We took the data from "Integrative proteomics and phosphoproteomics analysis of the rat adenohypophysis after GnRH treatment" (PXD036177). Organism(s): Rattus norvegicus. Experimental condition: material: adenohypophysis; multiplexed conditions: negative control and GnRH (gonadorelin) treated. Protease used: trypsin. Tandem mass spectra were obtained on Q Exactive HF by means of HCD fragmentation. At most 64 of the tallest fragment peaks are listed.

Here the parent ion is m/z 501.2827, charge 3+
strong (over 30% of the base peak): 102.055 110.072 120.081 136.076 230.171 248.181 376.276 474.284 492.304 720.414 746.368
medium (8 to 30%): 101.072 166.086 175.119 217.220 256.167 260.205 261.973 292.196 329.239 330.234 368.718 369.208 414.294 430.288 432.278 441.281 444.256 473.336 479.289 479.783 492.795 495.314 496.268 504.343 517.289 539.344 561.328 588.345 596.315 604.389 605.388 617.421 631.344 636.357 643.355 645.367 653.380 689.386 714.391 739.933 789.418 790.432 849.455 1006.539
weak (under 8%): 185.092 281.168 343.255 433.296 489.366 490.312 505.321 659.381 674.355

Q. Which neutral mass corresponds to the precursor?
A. Multiplying (m/z − 1.00728) by 3 gives a neutral mass of 1500.826 Da.

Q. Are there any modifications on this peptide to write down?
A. Yes, it has a TMT 6/10/11-plex tag on the N-terminus and a TMT 6/10/11-plex tag on K8.

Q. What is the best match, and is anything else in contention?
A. (tmt)-VYLDENYK(tmt) (almost certain, 99%)

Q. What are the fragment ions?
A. y1 at 376.28; y2 at 539.34; y3 at 653.38; b1 at 329.24; b2 at 492.30; b3 at 605.39; b4 at 720.41; b5 at 849.46; y3-NH3 at 636.36; imm(E) at 102.06; imm(Y) at 136.08; whole tag at 230.17

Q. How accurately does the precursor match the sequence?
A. The calculated m/z is 501.2816, so the error is +2.2 ppm.

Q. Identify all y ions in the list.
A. y1, y2 and y3.